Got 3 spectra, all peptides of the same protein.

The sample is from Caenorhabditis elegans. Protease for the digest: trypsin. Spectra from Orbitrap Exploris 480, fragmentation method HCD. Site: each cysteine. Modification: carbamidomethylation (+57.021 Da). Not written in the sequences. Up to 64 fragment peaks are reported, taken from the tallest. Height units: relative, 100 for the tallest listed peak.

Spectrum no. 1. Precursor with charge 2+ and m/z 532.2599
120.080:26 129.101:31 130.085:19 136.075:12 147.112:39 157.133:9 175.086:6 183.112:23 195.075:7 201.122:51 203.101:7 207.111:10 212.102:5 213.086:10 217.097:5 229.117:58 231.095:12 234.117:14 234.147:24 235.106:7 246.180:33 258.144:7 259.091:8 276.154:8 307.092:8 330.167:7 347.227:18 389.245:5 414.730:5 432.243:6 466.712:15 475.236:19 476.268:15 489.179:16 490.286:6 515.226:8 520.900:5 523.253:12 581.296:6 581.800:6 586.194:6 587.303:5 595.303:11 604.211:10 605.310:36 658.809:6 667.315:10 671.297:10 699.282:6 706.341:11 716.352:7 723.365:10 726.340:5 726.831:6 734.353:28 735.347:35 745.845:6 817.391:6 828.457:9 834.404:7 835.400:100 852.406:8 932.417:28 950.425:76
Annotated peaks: y1 = 147.112, y3 = 347.227, y4 = 476.268, y5 = 605.310, y6 = 734.353, y7 = 835.400, y8 = 950.425, b2 = 229.117, b3 = 330.167, y1-H2O = 129.101, y1-NH3 = 130.085, y5-H2O = 587.303, y7-H2O = 817.391, y8-H2O = 932.417, y8-H2O(2+) = 466.712, b6-H2O = 699.282, a2 = 201.122, precursor-H2O(2+) = 523.253, int. TE-CO = 203.101, int. TE-H2O = 213.086, int. TE = 231.095, int. EE = 259.091, int. TEEE = 489.179
Top hit: LDTEEEISK [high]

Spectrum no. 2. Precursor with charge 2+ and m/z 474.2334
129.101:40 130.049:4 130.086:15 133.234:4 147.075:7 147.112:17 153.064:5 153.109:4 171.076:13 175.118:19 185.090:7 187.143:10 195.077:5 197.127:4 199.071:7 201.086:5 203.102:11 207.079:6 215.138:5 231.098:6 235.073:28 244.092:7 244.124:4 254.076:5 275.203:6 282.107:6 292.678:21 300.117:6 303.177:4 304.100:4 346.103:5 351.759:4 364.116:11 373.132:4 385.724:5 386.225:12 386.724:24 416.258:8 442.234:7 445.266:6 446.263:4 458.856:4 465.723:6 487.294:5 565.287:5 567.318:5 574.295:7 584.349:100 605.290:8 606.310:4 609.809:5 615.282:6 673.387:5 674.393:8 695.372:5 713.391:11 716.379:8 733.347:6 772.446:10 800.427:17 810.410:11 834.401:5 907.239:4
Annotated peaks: y1 = 175.118, y2 = 303.177, y3 = 416.258, y4 = 487.294, y5 = 584.349, y5(2+) = 292.678, y6 = 713.391, y7 = 800.427, b2 = 235.073, b3 = 364.116, y5-NH3 = 567.318, b2-CH4SO = 171.076, b3-CH4SO = 300.117, b3-H2O = 346.103, a2 = 207.079, precursor-CH4SO(2+) = 442.234, precursor-NH3(2+) = 465.723
Top hit: M[Oxidation]SEPALQR [high]

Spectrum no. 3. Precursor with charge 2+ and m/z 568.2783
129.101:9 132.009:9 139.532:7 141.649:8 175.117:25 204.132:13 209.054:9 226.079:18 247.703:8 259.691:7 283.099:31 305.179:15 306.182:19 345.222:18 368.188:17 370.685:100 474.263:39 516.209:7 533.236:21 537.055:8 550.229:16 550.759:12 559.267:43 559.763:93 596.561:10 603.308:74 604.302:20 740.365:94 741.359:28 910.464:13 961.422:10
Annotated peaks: y1 = 175.117, y3 = 345.222, y4 = 474.263, y5 = 603.308, y6 = 740.365, y6(2+) = 370.685, y8 = 910.464, b2 = 226.079, b3 = 283.099, b5 = 533.236, b9 = 961.422, b2-NH3 = 209.054, b5-NH3 = 516.209, precursor-H2O(2+) = 559.267, precursor-NH3(2+) = 559.763
Top hit: [Gln->pyro-Glu]-QNGIHEEGIR [high]

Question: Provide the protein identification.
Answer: Ran GTPase-activating protein 2 (ran-2, P34342).

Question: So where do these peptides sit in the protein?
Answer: LDTEEEISK (53-61), QNGIHEEGIR (645-654), MSEPALQR (872-879).

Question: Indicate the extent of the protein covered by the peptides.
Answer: The covered part amounts to 27 of 960 residues (3%).